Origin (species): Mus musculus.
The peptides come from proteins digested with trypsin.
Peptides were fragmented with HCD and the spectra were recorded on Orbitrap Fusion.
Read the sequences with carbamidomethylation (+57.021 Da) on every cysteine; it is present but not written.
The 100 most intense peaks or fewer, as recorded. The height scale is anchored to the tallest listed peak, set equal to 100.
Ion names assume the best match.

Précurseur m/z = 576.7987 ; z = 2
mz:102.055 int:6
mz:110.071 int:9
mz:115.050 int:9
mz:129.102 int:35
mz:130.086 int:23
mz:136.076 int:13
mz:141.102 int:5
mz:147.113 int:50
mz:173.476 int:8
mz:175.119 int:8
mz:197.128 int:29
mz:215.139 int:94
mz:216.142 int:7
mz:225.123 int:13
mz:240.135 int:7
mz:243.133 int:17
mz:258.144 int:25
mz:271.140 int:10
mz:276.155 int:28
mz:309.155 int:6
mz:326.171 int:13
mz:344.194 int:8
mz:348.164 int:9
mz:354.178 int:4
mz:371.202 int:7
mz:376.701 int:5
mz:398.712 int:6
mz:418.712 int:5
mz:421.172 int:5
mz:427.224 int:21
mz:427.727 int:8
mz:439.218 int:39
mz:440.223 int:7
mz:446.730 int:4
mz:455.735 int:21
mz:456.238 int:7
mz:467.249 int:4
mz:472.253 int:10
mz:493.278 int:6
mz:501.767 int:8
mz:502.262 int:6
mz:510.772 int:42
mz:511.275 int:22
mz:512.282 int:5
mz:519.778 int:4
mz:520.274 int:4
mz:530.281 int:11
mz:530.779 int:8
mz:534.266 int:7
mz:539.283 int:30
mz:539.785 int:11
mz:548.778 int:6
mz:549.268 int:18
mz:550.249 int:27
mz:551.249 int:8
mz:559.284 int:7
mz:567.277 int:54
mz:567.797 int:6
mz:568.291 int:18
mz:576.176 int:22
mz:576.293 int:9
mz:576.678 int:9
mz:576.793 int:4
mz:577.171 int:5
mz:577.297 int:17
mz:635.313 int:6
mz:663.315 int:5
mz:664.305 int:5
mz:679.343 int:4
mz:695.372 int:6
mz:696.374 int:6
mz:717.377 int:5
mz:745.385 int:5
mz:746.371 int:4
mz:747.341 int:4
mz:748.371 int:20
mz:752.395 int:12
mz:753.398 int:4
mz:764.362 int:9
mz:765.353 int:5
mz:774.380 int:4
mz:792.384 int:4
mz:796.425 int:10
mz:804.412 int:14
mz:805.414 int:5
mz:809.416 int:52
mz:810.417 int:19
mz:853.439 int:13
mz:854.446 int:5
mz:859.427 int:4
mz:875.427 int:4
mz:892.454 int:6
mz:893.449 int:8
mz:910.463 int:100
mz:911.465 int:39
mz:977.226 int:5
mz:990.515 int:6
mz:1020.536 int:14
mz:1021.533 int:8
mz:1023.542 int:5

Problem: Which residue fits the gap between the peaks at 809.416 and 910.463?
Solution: Here the gap is 101.047, a match for threonine (T) with its residue mass of 101.048.

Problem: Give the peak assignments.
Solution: 102.055 [a1] | 129.102 [y1-H2O] | 130.086 [y1-NH3] | 136.076 [Y immonium] | 147.113 [y1] | 215.139 [a2] | 216.142 [a2 M+1] | 225.123 [b2-H2O] | 243.133 [b2] | 258.144 [y2-H2O] | 276.155 [y2] | 326.171 [b3-H2O] | 344.194 [int(TK[GG])] | 371.202 [int(K[GG]Q)] | 421.172 [int(QYE)] | 439.218 [y3] | 440.223 [y3 M+1] | 446.730 [y6-H2O(2+)] | 455.735 [y6(2+)] | 456.238 [y6(2+) M+1] | 472.253 [int(TK[GG]Q)] | 534.266 [int(K[GG]QY)] | 549.268 [y4-H2O] | 550.249 [y4-NH3] | 551.249 [y4-NH3 M+1] | 567.277 [y4] | 567.797 [p-H2O(2+)] | 635.313 [int(TK[GG]QY)] | 792.384 [y5-NH3] | 809.416 [y5] | 810.417 [y5 M+1] | 859.427 [b6-H2O] | 892.454 [y6-H2O] | 910.463 [y6] | 911.465 [y6 M+1] | 1023.542 [y7]

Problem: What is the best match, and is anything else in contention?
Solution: ELTK[GG]QYEK (99%)

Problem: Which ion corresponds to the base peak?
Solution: m/z 910.463 represents y6, namely the last 6 residues (TKQYEK), charge 1+.

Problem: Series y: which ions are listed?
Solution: y1, y2, y3, y4, y5, y6 and y7.